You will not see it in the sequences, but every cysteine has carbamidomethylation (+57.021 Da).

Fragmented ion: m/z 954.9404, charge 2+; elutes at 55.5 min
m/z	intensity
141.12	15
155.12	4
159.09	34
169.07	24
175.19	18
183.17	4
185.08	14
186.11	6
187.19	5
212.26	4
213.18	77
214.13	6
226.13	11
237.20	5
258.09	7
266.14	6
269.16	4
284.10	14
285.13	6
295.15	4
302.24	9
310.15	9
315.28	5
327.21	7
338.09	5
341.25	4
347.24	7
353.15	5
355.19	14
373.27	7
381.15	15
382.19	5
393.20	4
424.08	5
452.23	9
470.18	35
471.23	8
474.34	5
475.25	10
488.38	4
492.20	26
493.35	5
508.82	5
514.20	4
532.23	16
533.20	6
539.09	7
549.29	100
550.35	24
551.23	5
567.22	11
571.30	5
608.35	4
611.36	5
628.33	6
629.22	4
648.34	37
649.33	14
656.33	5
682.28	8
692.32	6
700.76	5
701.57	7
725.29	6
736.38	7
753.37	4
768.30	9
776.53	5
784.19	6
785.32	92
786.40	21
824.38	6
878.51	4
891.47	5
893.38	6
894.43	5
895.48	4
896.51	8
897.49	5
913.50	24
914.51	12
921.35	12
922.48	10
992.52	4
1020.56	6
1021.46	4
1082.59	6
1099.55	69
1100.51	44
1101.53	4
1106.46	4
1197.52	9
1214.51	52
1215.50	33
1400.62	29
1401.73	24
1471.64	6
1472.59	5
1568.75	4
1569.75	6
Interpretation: GAPDPAWDWQHVGPGYR (99%)
Chemical formula: C88H117N25O24; Calculated mass: 1907.8703 Da; Mass error: -2.1 ppm; Cleavages seen: 13 of 16; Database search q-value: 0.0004; Observed mass: 1907.866 Da; Specificity: one end was not made by the enzyme; Order not fixed by the main ion series: G1-P3, P14-G15
Peak labels:
175.19: y(1)
338.09: y(2)
492.20: y(4)
549.29: y(5)
648.34: y(6)
785.32: y(7)
913.50: y(8)
1099.55: y(9)
1214.51: y(10)
1400.62: y(11)
1471.64: y(12)
736.38: y(12)++
1568.75: y(13)
226.13: b(3)
341.25: b(4)
474.34: y(4)-H2O
475.25: y(4)-NH3
532.23: y(5)-NH3
768.30: y(7)-NH3
896.51: y(8)-NH3
1082.59: y(9)-NH3
1197.52: y(10)-NH3
1106.46: b(10)-H2O
159.09: W immonium
493.35: y(4) isotope
533.20: y(5)-NH3 isotope
550.35: y(5) isotope
649.33: y(6) isotope
786.40: y(7) isotope
897.49: y(8)-NH3 isotope
914.51: y(8) isotope
1100.51: y(9) isotope
1215.50: y(10) isotope
1401.73: y(11) isotope
1472.59: y(12) isotope

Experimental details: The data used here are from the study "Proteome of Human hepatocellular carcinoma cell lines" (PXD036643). Derived from Homo sapiens. Conditions of this sample: run type: fraction series; strain: HCCLM3; material: cultured cells; health: hepatocellular carcinoma; medium: DMEM with 10% fetal bovine serum; extract: whole-cell lysate tryptic peptides, high-pH reversed-phase fractionated; fraction: 4. The digestion used trypsin. Instrument = Q Exactive HF; fragmentation = HCD. Fragment m/z values are accurate only to about 0.5.